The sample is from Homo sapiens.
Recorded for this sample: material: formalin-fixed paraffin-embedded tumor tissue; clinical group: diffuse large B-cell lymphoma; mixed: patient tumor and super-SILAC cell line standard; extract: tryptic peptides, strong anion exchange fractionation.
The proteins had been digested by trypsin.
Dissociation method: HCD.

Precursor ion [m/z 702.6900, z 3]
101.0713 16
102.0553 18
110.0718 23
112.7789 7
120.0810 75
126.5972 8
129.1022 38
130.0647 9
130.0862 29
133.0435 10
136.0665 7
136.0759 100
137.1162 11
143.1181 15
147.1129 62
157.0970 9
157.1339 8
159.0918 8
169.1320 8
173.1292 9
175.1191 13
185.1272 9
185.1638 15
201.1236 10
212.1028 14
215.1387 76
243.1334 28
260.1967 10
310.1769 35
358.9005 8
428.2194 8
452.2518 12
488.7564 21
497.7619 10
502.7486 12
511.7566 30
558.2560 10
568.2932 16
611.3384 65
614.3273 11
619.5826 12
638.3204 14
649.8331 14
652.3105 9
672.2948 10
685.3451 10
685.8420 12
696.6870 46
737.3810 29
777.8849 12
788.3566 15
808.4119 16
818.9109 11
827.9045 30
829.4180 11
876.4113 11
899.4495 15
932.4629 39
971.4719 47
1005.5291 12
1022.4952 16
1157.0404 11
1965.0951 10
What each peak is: {"147.1129": "y1 +K", "310.1769": "y2 +Y", "452.2518": "y4 +AA", "638.3204": "y6 +AN(deam)", "737.3810": "y7 +V", "808.4119": "y8 +A", "971.4719": "y9 +Y", "932.4629": "y16^2", "243.1334": "b2 +EL", "1022.4952": "b8", "511.7566": "b8^2", "568.2932": "b9^2 +L", "649.8331": "b10^2 +Y", "685.3451": "b11^2 +A", "827.9045": "b14^2 +VAN(deam)", "129.1022": "y1-H2O", "130.0862": "y1-NH3", "502.7486": "b8-H2O^2", "818.9109": "b14-H2O^2", "102.0553": "a1", "215.1387": "a2", "696.6870": "precursor-H2O^3", "110.0718": "H immonium", "136.0759": "Y immonium", "685.8420": "b11^2 isotope"}
Candidate sequences:
1. ELYERPPHLYAVAN(deam)AAYK (0.90)
Mods: deamidation on N14
Formula: C98H144N24O28
Mass error: -4.8 ppm
From protein: Unconventional myosin-Ig (MYO1G, B0I1T2)
Protein positions: 70-87
Observed mass: 2105.048 Da